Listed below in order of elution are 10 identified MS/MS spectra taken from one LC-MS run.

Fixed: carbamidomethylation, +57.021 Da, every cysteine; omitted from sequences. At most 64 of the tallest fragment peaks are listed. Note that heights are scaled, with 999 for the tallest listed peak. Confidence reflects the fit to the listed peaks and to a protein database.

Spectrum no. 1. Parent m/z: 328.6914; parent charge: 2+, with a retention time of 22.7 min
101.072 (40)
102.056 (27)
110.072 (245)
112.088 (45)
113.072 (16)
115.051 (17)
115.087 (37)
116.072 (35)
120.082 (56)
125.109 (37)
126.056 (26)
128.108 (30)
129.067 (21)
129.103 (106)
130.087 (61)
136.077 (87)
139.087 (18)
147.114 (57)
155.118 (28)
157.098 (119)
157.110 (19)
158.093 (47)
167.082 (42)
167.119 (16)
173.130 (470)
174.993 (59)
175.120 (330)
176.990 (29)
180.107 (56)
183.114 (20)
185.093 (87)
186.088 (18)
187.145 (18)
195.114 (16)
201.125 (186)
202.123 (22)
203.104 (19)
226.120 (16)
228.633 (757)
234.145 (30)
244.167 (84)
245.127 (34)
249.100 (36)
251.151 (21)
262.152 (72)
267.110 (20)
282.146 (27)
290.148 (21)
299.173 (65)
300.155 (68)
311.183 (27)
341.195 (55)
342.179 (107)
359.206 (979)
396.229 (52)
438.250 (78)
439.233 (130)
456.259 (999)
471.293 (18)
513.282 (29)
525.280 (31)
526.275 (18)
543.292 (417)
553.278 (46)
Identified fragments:
115.051	b2
129.103	y1-H2O
130.087	y1-NH3
147.114	y1
158.093	a3
186.088	b3
244.167	y2
471.293	y4
Assignment: GGANLPK, probability 0.90
Chemical formula: C28H49N9O9
Bond coverage: 4 of 6
Species: Candida albicans

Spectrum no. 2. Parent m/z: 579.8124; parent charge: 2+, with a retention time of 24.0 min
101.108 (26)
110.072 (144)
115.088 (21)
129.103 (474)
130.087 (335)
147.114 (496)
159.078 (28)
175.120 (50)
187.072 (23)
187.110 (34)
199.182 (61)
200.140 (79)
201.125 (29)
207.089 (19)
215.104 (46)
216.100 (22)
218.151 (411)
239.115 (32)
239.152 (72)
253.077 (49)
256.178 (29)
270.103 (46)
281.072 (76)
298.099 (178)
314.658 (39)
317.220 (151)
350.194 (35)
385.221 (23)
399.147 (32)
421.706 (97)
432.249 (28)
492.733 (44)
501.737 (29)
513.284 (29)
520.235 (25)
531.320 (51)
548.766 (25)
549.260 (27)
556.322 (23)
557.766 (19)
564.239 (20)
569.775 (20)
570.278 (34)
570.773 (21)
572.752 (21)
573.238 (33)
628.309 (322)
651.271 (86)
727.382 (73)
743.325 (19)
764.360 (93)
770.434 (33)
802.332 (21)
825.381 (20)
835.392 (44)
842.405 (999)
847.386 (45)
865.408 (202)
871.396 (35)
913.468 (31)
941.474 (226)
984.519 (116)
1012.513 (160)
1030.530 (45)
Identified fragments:
101.108	immonium K
129.103	y1-H2O
130.087	y1-NH3
147.114	y1
187.110	int. DV-CO
200.140	y2-H2O
201.125	y2-NH3
215.104	int. DV
218.151	y2
239.152	b2-NH3
256.178	b2
314.658	b5^2
317.220	y3
385.221	b3
421.706	b7^2
432.249	y4
513.284	b4
531.320	y5
628.309	b5
727.382	b6
825.381	b7-NH3
842.405	b7
941.474	b8
984.519	a9
1012.513	b9
Assignment: VREQDVDVAK, probability 0.99
Chemical formula: C48H83N15O18
Bond coverage: 8 of 9
Species: Candida albicans

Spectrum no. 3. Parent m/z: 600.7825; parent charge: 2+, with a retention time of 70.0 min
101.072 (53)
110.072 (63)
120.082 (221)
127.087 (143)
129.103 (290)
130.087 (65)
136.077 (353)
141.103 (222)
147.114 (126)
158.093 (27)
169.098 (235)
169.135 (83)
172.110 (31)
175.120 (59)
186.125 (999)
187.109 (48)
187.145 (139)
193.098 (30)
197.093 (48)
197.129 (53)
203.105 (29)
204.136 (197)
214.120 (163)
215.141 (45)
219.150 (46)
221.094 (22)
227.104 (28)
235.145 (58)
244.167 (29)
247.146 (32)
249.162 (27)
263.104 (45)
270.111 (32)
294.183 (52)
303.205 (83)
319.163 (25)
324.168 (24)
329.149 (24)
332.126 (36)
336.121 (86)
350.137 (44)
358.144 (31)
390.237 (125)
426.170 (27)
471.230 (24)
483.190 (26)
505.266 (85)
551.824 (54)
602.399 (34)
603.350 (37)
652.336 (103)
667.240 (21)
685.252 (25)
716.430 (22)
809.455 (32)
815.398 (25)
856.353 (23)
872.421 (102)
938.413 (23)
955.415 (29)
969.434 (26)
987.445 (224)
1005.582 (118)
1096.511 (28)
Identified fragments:
120.082	immonium F
129.103	y1-H2O
130.087	y1-NH3
136.077	immonium Y
147.114	y1
186.125	a2
187.109	y2-NH3
193.098	int. GY-CO
197.093	b2-NH3
204.136	y2
214.120	b2
221.094	int. GY
263.104	int. FD
303.205	y3
329.149	b3
332.126	int. FDS-H2O
336.121	int. DGY
350.137	int. FDS
390.237	y4
426.170	int. YFD
483.190	int. DGYF
505.266	y5
652.336	y6
815.398	y7
872.421	y8
969.434	y9-H2O
987.445	y9
Assignment: NVDGYFDSVGK, probability 0.99
Chemical formula: C53H77N13O19
Bond coverage: 9 of 10
Species: Candida albicans

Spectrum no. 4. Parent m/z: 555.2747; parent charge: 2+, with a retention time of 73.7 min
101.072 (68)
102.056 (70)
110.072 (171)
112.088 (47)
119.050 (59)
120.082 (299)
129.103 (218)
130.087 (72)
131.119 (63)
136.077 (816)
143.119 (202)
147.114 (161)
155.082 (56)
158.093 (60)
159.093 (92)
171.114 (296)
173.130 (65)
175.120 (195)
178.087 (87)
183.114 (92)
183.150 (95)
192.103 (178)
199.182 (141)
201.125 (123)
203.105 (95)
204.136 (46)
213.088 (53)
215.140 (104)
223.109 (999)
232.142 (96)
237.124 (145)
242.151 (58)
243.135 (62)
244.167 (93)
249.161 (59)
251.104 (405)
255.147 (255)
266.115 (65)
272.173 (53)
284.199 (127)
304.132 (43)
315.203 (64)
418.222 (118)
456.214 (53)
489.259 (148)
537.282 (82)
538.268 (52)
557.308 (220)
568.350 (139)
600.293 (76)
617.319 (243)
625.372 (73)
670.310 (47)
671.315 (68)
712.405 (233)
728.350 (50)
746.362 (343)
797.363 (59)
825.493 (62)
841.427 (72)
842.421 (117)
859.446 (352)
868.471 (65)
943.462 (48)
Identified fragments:
101.072	immonium Q
102.056	immonium E
112.088	immonium R-NH3
136.077	immonium Y
158.093	y1-NH3
159.093	immonium W
175.120	y1
215.140	int. LE-CO
223.109	a2
232.142	y2
243.135	int. LE
251.104	b2
418.222	y3
489.259	y4
600.293	y5-NH3
617.319	y5
728.350	y6-H2O
746.362	y6
842.421	y7-NH3
859.446	y7
Assignment: SYLEQAWGR, probability 0.99
Chemical formula: C50H72N14O15
Bond coverage: 7 of 8
Species: Candida albicans

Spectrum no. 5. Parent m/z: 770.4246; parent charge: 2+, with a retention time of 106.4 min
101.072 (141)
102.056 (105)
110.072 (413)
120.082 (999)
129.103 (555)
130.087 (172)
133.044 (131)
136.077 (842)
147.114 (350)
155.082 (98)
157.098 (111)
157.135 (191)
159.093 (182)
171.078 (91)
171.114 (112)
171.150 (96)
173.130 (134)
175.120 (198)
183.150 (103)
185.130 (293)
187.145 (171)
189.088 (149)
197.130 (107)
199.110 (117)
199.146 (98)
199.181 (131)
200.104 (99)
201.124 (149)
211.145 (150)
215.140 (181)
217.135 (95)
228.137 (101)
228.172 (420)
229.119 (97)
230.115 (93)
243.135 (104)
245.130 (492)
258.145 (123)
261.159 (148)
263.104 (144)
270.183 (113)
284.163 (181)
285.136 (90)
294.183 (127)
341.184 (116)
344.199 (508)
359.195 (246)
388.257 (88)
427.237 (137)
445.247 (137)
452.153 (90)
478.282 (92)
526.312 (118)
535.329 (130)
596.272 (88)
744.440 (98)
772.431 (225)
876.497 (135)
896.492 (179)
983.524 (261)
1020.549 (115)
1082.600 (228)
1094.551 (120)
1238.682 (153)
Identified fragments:
101.072	immonium Q
120.082	immonium F
129.103	y1-H2O
130.087	y1-NH3
136.077	immonium Y
147.114	y1
171.078	b2-H2O
189.088	b2
258.145	y2-NH3
270.183	int. IGV
284.163	b3-H2O
341.184	b4-H2O
359.195	b4
388.257	y3
535.329	y4
896.492	y7
983.524	y8
1082.600	y9
1238.682	y11
Assignment: STIGVVSPTYFIQK, probability 0.90
Chemical formula: C72H114N16O21
Bond coverage: 9 of 13
Species: Candida albicans

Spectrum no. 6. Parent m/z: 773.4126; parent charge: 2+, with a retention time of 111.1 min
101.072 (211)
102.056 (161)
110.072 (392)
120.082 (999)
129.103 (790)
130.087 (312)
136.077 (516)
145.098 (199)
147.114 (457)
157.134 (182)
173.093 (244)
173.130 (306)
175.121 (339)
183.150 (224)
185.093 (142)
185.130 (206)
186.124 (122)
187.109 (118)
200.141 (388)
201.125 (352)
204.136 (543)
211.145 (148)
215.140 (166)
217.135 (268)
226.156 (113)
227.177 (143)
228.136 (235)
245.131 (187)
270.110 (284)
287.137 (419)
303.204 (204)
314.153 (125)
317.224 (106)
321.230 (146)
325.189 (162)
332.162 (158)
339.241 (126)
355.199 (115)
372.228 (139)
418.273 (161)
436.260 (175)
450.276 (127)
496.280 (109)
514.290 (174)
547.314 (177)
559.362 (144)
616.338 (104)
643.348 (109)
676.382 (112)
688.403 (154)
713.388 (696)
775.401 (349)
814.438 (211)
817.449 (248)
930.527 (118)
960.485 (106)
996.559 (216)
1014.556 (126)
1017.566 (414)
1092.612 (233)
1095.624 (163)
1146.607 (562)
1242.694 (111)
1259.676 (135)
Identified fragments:
102.056	immonium E
145.098	a2
173.093	b2
175.121	y1
270.110	b3-NH3
287.137	b3
372.228	y3-NH3
559.362	y5
688.403	y6
817.449	y7
930.527	y8
1017.566	y9
1146.607	y10
1259.676	y11
Assignment: TANIESLEEGLITR, probability 0.99
Chemical formula: C65H112N18O25
Bond coverage: 9 of 13
Species: Candida albicans
Probably co-isolated: KPLNPFLGEVFVGK (2+, m/z 772.95): y1 147.114, y2 204.136, b2 226.156, y3 303.204, b3 339.241, y4 450.276, b9 996.559, y10 1092.612, b10 1095.624, b11 1242.694

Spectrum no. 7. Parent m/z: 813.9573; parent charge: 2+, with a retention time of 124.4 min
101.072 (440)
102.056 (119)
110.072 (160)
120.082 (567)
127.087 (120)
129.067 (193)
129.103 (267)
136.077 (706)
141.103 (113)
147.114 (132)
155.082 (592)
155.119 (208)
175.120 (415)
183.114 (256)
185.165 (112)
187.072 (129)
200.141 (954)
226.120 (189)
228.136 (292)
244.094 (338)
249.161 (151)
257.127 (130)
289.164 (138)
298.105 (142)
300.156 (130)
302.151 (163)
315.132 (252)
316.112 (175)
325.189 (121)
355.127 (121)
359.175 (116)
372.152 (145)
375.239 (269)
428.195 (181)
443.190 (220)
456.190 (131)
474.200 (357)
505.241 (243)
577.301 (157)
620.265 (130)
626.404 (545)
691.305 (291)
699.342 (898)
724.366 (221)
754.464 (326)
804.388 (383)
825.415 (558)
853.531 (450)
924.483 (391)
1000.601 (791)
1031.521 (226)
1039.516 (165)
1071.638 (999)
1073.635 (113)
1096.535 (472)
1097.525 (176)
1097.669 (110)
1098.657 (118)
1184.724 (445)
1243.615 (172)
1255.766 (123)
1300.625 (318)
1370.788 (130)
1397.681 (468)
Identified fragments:
101.072	a2
120.082	immonium F
129.067	b2
175.120	y1
257.127	b3
300.156	int. DAL
315.132	int. AQD
355.127	b4-NH3
372.152	b4
443.190	b5
626.404	y5
754.464	y6
853.531	y7
1000.601	y8
1071.638	y9
1184.724	y10
1255.766	y11
1370.788	y12
Assignment: GAQDALAFVQPQLLR, probability 0.99
Chemical formula: C73H119N21O21
Bond coverage: 10 of 14
Species: Candida albicans
Probably co-isolated: NLPGFGDVTFSDISR (2+, m/z 812.91): b2 228.136, b3 325.189, y3 375.239, y5 577.301, y6 724.366, y7 825.415, y8 924.483, y9 1039.516, y10 1096.535, y12 1300.625, y13 1397.681

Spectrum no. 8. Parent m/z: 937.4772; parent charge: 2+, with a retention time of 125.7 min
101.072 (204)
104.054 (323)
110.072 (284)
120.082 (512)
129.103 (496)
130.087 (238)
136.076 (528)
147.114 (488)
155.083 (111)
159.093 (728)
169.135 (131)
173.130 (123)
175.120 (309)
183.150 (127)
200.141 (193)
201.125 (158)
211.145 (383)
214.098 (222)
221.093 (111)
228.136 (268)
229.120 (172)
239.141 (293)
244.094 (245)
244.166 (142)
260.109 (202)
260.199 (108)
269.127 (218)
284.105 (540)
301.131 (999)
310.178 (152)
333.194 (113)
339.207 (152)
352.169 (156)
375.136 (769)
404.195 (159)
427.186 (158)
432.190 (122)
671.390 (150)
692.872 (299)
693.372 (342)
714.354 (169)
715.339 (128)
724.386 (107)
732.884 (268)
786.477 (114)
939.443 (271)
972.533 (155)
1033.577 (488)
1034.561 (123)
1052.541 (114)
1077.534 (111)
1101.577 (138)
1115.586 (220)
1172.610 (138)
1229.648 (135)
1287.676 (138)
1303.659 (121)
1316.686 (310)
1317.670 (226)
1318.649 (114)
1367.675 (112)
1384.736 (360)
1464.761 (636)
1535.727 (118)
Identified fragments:
101.072	immonium Q
175.120	y1
201.125	a2
229.120	b2
427.186	b4-H2O
972.533	y8
1101.577	y9
1229.648	y10
1316.686	y11
Assignment: LDESISQEDLVEVIER, probability 0.90
Chemical formula: C79H132N20O32
Bond coverage: 6 of 15
Species: Candida albicans
Probably co-isolated: MQDLPPIGGYEPIQWK (2+, m/z 936.48): y1 147.114, b2 260.109, y2 333.194, b3 375.136, y5 671.390, y11 1287.676, y12 1384.736

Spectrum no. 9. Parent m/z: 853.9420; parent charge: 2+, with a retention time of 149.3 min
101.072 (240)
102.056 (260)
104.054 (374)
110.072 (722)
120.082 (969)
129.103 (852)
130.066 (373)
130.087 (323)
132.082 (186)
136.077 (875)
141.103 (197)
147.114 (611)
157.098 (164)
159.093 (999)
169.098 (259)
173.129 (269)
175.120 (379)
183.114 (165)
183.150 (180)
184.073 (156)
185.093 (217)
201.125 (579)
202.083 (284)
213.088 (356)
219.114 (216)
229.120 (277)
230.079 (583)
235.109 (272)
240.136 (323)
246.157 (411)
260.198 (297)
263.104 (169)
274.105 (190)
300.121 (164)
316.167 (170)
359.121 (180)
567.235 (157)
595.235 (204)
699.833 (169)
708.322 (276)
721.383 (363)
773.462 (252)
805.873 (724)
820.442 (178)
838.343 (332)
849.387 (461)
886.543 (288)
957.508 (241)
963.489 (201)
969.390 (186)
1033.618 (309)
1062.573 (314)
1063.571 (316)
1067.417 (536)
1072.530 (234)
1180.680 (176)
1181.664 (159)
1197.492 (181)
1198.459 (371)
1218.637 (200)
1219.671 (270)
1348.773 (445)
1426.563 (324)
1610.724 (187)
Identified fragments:
102.056	immonium E
120.082	immonium F
175.120	y1
202.083	a2
230.079	b2
359.121	b3
773.462	y7
886.543	y8
1033.618	y9
1180.680	y10
1348.773	y12
Assignment: NDEPAFFIVESGLIR, probability 0.99
Chemical formula: C78H119N19O24
Bond coverage: 7 of 14
Species: Candida albicans

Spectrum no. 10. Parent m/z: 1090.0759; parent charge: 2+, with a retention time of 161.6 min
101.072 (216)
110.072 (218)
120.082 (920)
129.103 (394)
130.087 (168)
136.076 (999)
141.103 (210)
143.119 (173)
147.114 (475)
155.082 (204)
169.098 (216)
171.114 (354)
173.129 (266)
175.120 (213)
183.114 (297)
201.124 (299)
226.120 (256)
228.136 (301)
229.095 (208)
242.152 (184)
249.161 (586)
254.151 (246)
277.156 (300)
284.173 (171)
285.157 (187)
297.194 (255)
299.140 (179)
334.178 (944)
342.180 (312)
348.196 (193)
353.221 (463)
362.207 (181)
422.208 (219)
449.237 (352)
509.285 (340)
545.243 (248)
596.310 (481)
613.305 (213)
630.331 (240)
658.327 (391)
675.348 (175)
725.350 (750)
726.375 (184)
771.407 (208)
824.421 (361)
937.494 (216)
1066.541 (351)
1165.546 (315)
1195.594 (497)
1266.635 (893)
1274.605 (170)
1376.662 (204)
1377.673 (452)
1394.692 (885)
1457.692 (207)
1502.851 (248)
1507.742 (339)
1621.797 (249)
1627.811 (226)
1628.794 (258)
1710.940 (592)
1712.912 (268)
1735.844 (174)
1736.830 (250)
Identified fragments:
129.103	y1-H2O
130.087	y1-NH3
136.076	immonium Y
141.103	a2
147.114	y1
169.098	b2
226.120	b3
422.208	b5-NH3
1266.635	b13
1457.692	y12
1627.811	y14
Assignment: APGVNLGLDESVNYLVDYIK, probability 0.90
Chemical formula: C99H155N23O32
Bond coverage: 6 of 19
Species: Candida albicans

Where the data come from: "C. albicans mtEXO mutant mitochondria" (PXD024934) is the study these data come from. Source organism: Candida albicans. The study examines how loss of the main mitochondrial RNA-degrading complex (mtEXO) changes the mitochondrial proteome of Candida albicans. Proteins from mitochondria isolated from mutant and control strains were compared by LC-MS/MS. The sample: material: isolated mitochondria; extract: FASP trypsin digest. The proteins underwent trypsin digestion. Acquisition: HCD on LTQ Orbitrap Elite.